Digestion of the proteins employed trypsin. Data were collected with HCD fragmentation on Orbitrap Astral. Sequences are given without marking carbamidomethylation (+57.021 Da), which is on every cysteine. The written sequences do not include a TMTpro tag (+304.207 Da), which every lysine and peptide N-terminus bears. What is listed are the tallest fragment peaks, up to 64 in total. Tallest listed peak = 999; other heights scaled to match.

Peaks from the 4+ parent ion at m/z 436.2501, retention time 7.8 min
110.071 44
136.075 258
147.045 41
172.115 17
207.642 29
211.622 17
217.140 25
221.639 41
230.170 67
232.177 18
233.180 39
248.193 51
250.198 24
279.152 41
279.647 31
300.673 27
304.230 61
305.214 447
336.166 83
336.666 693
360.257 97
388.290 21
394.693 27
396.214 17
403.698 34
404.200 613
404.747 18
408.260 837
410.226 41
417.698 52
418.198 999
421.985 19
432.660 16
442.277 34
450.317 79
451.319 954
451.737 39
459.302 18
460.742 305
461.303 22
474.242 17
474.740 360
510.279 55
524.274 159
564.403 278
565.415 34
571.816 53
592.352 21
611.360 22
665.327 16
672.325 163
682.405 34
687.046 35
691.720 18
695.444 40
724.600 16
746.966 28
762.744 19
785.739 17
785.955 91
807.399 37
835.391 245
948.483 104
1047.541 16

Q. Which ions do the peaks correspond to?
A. 451.32 is y1, 564.40 is y2, 695.44 is y3, 442.28 is b1, 221.64 is b1²⁺, 279.15 is b2²⁺, 672.33 is b3, 336.67 is b3²⁺, 835.39 is b4, 418.20 is b4²⁺, 474.74 is b5²⁺, 1047.54 is b6, 524.27 is b6²⁺, 807.40 is a4, 110.07 is Imm-H, 136.08 is Imm-Y, 305.21 is intact tag

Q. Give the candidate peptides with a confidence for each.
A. HDDYLVMLK
Estimated probability: 99%
Close rivals: n/a

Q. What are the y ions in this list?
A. y1, y2 and y3.

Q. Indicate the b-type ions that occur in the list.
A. b1, b2, b3, b4, b5 and b6.

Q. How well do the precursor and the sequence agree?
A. That is an error of -1.0 ppm, since the calculated m/z is 436.2505.

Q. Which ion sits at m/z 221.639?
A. m/z 221.639 represents b1²⁺, namely the first residue (H), charge 2+.